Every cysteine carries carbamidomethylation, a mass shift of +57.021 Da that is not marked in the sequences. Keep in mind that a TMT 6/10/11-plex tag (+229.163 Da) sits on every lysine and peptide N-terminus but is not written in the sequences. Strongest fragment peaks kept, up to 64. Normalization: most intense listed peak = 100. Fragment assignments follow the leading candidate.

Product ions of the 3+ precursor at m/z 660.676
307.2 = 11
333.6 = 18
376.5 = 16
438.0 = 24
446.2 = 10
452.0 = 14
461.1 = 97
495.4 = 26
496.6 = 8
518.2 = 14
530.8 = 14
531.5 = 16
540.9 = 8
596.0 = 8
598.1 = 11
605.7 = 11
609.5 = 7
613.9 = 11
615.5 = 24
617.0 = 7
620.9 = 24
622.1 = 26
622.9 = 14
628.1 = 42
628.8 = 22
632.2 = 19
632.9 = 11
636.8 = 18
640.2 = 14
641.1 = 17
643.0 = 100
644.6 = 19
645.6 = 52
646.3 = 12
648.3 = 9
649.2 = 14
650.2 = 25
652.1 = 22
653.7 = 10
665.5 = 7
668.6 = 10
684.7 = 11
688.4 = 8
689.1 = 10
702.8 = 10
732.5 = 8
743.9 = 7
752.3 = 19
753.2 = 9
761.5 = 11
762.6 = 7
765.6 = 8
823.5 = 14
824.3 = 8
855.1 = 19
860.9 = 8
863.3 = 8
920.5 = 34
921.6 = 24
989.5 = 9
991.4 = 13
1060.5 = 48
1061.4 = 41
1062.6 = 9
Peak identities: {"y6": 665.5, "y7": 752.3, "y8": 823.5, "y9": 920.5, "y9++": 461.1, "y10": 991.4, "b4": 648.3, "b5": 761.5, "b7": 989.5, "b8": 1060.5, "b15++": 855.1, "b11-H3PO4++": 609.5, "b8++ or b9-H3PO4++": 530.8, "precursor-H3PO4+++": 628.1, "y7 isotope": 753.2, "b5 isotope": 762.6, "y8 isotope": 824.3, "y9 isotope": 921.6, "b8 isotope": 1061.4}
Interpretation: GS(+79.97)PPLLDAPASPPQAPR (prob. 0.90)
Intensity explained: 36%
Bonds covered: 8 of 16
Protein match: Membrane-associated phosphatidylinositol transfer protein 3 (Pitpnm3, Q3UHE1)
Protein positions: 494-510
Organism: Mus musculus
Residues whose order the peaks leave open: G1-P4, L6-D7, P12-A15, P16-R17

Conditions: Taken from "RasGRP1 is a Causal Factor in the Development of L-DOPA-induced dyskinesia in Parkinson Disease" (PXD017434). Sample from Mus musculus. The study asks how striatal RasGRP1 contributes to L-DOPA-induced dyskinesia in a 6-hydroxydopamine lesioned mouse model of Parkinson disease. Striatum from wild type and RasGRP1 knockout mice treated with L-DOPA was analysed by TMT-labelled phosphoproteomics, with both genotypes multiplexed in each plex. Recorded for this sample: material: striatum; treatment: L-DOPA; extract: phosphopeptide enrichment (Fe-NTA). Proteins were proteolysed with trypsin. Mass spectrometer Orbitrap Fusion, fragmentation CID. Fragments were measured at unit resolution, so match them within 0.5 m/z.